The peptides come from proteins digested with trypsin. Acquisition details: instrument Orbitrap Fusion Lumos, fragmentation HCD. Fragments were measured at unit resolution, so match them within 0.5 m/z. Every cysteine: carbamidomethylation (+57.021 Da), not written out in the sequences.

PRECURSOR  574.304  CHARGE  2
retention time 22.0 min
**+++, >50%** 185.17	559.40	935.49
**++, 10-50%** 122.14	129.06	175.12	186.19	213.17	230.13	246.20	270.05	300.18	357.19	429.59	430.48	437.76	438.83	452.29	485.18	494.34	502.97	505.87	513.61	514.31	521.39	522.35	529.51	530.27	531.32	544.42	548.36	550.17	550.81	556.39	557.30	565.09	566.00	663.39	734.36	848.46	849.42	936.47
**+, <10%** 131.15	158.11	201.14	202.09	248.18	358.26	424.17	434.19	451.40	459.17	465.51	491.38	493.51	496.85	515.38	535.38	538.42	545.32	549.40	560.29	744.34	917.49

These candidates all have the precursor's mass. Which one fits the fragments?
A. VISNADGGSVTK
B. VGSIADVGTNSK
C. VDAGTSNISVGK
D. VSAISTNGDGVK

Option A: VISNADGGSVTK. Matched b and y fragment ions: 11 for A, 3 for B, 2 for C and 2 for D.

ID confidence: 0.99
Peak annotations:
* 248.18 = y2
* 434.19 = y4
* 491.38 = y5
* 548.36 = y6
* 663.39 = y7
* 734.36 = y8
* 848.46 = y9
* 935.49 = y10
* 213.17 = b2
* 300.18 = b3
* 485.18 = b5
* 531.32 = y6-NH3
* 917.49 = y10-H2O
* 459.17 = y10-H2O++
* 185.17 = a2
* 549.40 = y6 isotope
* 849.42 = y9 isotope
* 936.47 = y10 isotope